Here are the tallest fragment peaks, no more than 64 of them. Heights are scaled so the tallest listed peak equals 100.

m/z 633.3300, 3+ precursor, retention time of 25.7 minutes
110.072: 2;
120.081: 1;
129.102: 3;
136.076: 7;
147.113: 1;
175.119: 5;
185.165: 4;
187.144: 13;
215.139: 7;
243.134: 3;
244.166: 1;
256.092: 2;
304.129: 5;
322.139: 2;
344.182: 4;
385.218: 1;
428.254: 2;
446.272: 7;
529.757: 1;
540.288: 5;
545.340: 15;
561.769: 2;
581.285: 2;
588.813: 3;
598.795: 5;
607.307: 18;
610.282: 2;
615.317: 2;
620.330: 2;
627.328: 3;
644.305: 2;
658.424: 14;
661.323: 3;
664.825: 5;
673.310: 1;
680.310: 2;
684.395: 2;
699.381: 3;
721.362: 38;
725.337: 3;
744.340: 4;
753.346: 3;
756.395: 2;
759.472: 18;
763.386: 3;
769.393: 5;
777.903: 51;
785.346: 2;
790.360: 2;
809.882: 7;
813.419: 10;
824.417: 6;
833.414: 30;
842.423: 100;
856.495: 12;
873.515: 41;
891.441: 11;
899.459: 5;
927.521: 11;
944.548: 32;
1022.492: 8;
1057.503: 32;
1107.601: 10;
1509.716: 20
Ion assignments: 175.12 -> y1 +R, 540.29 -> y4 +HLD, 1057.50 -> y9, 607.31 -> y10^2 +R, 664.83 -> y11^2 +D, 721.36 -> y12^2 +L, 777.90 -> y13^2 +I, 842.42 -> y14^2 +E, 215.14 -> b2 +TL, 344.18 -> b3 +E, 385.22 -> y3-H2O, 598.80 -> y10-NH3^2, 769.39 -> y13-NH3^2, 833.41 -> y14-H2O^2, 187.14 -> a2, 627.33 -> prec-H2O^3, 243.13 -> int. LE, 110.07 -> Imm-H, 136.08 -> Imm-Y
Assignment: TLEILDRPGAYEHLDR (very high)
Modified residues: none
Elemental formula: C83H132N24O27
Calculated mass: 1896.9694 Da
Share of listed intensity explained: 53%
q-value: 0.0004
Protein match: glutamate-1-semialdehyde 2,1-aminomutase (PPAR00522_LOCUS21495, A0A7S0VNN4)
Position in protein: 355-370
Looks chimeric with: GTYANTLVTGIR (2+, m/z 633.34): 322.14 -> b3, 446.27 -> y4, 545.34 -> y5, 658.42 -> y6, 759.47 -> y7, 873.52 -> y8, 944.55 -> y9

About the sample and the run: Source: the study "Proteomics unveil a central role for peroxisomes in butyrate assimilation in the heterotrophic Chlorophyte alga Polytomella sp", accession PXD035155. The sample was prepared from Polytomella sp. SAG 198.80. Experimental condition: strain: SAG 198.80; material: cells; medium: HAP medium with acetate (1 gC/L); time: exponential growth phase. Protein digestion was performed with trypsin. Mass spectrometer used: Q Exactive HF.